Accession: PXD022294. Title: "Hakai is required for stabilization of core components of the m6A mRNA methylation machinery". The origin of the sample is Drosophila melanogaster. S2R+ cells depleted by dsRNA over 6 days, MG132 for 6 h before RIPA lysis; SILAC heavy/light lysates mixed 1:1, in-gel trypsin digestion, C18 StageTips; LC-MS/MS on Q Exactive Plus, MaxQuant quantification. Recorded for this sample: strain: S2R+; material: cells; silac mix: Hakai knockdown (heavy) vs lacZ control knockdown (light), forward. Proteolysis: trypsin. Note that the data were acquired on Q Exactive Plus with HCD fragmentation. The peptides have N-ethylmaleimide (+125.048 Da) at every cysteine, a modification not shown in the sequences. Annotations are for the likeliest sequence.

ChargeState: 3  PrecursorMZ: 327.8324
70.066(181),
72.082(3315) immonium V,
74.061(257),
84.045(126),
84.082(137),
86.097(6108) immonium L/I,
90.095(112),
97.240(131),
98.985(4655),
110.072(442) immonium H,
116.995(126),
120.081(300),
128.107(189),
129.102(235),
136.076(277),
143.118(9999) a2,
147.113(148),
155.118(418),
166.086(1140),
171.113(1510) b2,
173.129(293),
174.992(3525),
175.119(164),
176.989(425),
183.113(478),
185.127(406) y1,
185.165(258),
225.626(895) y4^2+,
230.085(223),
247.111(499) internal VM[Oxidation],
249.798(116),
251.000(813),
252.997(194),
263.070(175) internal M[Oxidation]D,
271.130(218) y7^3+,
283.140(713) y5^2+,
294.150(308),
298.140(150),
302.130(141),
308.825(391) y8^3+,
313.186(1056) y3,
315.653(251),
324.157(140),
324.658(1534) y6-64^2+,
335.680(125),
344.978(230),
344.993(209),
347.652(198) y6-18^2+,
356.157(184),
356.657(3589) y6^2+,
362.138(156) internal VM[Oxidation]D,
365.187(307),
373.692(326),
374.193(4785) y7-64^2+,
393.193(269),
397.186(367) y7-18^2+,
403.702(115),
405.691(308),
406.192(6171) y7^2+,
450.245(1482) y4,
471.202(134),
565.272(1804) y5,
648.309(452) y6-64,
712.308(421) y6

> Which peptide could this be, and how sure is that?
GLVM[Oxidation]DHGAR[Label:13C(6)15N(4)], confident, 99%